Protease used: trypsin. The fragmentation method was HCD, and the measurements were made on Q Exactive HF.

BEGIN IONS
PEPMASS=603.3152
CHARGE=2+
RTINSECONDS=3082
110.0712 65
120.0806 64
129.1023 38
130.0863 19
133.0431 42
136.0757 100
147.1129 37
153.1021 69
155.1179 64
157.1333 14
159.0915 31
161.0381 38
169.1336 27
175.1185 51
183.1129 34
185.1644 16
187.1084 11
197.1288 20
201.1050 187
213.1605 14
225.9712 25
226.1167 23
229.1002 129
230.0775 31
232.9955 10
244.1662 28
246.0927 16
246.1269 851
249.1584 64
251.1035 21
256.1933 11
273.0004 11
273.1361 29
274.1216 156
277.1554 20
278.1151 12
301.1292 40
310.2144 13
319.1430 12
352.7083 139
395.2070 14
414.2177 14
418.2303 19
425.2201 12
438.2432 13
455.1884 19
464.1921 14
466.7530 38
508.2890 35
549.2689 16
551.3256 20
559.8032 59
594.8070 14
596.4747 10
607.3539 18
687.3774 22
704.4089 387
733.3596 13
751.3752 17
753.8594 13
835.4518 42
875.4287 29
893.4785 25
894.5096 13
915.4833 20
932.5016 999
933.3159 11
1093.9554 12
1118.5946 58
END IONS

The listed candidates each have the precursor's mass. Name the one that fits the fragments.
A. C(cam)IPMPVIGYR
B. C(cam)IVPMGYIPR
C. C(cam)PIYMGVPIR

A. Count the b and y ions that match: 11 for A, 4 for B and 3 for C.

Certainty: 99%
Assigned peaks: 932.5016 (y8), 246.1269 (a2), 704.4089 (y6), 201.1050 (internal-PM-CO), 274.1216 (b2), 352.7083 (y6++), 229.1002 (internal-PM), 136.0757 (imm. Y), 175.1185 (y1), 835.4518 (y7), 133.0431 (a1), 466.7530 (y8++), 508.2890 (y4), 169.1336 (internal-PV-CO), 687.3774 (y6-NH3), 197.1288 (internal-PV), 915.4833 (y8-NH3), 418.2303 (y7++), 607.3539 (y5), 185.1644 (internal-VI-CO), 594.8070 (precursor-NH3++), 213.1605 (internal-VI), 395.2070 (y3), 310.2144 (internal-PVI), 425.2201 (internal-PMPV)